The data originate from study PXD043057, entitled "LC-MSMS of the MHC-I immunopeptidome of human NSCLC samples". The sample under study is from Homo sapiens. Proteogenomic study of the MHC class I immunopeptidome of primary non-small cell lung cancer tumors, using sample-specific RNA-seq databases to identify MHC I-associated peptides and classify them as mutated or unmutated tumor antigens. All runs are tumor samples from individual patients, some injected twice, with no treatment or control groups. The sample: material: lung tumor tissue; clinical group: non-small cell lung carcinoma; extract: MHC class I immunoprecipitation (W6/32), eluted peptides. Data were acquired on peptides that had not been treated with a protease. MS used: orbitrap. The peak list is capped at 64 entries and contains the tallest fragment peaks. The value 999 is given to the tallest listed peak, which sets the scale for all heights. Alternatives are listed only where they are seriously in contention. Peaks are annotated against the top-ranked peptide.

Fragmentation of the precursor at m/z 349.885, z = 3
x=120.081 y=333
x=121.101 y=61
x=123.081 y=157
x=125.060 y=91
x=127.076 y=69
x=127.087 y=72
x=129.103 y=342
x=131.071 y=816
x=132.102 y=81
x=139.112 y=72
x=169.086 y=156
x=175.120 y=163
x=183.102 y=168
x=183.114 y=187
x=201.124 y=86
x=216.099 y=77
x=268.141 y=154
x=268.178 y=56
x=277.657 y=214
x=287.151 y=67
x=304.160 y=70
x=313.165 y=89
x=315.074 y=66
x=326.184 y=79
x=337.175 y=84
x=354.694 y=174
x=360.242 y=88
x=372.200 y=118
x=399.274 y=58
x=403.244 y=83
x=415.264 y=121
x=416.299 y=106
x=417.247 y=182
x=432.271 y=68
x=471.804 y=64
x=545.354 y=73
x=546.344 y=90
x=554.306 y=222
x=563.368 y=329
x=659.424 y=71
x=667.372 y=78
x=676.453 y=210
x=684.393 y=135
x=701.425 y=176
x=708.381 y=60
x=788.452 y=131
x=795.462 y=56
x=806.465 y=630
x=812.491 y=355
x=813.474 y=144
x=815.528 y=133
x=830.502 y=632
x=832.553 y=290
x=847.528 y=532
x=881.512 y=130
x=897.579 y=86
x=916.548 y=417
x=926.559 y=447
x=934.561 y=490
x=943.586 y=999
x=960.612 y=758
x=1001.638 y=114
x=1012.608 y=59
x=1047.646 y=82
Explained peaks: immonium F 120.08, y1 132.10, b2 216.10, b3 372.20, y3-NH3 399.27, y3 416.30, internal FRK 432.27, y4-H2O 545.35, y4-NH3 546.34, y4 563.37, y5-NH3 659.42, y5 676.45, b6 788.45, y6-NH3 815.53, y6 832.55, b7 916.55, y7-NH3 943.59, y7 960.61, precursor 1047.65
Assignment: SQRLFRKI
Estimated confidence: very high
Molecular formula: C47H82N16O11 | Monoisotopic mass: 1046.6349 Da | Backbone bonds with an ion: 7 of 7 | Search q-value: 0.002 | Order taken from the database: none